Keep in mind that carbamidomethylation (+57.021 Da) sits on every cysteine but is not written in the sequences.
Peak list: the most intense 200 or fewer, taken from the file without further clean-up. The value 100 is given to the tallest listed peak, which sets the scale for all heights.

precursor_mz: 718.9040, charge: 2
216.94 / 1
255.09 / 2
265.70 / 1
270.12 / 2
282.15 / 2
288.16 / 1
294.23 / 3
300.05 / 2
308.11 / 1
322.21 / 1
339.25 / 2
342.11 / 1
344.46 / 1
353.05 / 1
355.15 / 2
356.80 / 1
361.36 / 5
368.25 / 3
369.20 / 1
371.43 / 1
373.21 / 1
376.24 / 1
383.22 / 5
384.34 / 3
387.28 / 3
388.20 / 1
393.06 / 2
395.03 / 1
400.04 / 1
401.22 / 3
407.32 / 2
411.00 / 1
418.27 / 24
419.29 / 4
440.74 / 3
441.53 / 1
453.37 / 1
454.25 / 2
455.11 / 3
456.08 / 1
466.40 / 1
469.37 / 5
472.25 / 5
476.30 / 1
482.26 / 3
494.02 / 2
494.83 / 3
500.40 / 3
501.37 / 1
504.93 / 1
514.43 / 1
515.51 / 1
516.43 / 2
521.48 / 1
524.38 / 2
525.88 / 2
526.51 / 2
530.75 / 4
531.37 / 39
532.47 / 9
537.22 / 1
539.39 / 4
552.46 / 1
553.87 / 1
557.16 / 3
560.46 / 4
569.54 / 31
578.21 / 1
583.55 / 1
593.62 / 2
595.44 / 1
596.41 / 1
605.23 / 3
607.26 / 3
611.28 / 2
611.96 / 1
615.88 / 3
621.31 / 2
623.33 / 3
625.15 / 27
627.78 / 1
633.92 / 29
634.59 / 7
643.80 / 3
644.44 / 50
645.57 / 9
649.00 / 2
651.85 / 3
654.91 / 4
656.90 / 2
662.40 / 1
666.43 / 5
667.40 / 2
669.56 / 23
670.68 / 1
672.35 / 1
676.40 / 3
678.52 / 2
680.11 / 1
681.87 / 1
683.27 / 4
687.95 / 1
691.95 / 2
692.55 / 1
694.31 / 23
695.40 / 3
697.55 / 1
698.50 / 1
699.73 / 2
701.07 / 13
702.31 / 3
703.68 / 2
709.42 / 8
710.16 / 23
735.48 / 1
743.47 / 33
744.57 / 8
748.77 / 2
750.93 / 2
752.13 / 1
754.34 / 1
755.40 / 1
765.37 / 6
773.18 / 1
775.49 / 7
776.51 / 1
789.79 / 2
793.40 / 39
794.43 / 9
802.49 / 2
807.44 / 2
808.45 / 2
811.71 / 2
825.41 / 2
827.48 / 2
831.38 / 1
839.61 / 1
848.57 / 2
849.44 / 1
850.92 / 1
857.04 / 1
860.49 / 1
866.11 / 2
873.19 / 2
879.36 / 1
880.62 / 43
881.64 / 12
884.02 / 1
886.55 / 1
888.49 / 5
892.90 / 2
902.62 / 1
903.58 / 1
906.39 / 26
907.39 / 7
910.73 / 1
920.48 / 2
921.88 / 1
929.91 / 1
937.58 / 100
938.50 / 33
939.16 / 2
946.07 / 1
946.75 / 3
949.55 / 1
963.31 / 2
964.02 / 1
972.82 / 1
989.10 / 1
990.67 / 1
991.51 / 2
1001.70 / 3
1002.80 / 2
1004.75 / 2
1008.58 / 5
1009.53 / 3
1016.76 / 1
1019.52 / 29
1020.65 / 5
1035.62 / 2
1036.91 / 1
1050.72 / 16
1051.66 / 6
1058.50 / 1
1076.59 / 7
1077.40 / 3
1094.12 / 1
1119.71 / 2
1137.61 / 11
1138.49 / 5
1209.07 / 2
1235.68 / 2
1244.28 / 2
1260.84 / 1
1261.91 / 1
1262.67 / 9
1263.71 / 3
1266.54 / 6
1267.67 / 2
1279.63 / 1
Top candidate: VAESLGHVILGWR [high]
PTMs: none | Formula: C66H105N19O17 | Calculated monoisotopic mass: 1435.7936 Da | Precursor error: -0.1 ppm | Order not fixed by the main ion series: none
Explained peaks:
418.27 y3+
531.37 y4+
644.44 y5+
743.47 y6+
880.62 y7+
440.74 y7++
937.58 y8+
1050.72 y9+
525.88 y9++
1137.61 y10+
569.54 y10++
633.92 y11++
669.56 y12++
387.28 b4+
500.40 b5+
694.31 b7+
793.40 b8+
906.39 b9+
1019.52 b10+
1076.59 b11+
1262.67 b12+
401.22 y3-NH3+
1119.71 y10-H2O+
625.15 y11-H2O++
482.26 b5-H2O+
539.39 b6-H2O+
676.40 b7-H2O+
775.49 b8-H2O+
888.49 b9-H2O+
472.25 a5+
710.16 prec-H2O++
388.20 b4+ M+1
419.29 y3+ M+1
501.37 b5+ M+1
532.47 y4+ M+1
645.57 y5+ M+1
695.40 b7+ M+1
744.57 y6+ M+1
776.51 b8-H2O+ M+1
794.43 b8+ M+1
881.64 y7+ M+1
907.39 b9+ M+1
938.50 y8+ M+1
1020.65 b10+ M+1
1051.66 y9+ M+1
1077.40 b11+ M+1
1138.49 y10+ M+1
1263.71 b12+ M+1

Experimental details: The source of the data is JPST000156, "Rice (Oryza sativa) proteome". Species: Oryza sativa. Sample details: material: undifferentiated cultured cells; extract: tryptic digest. The digest was prepared with trypsin. Note that the instrument was LTQ Orbitrap. Fragment m/z values are accurate only to about 0.5.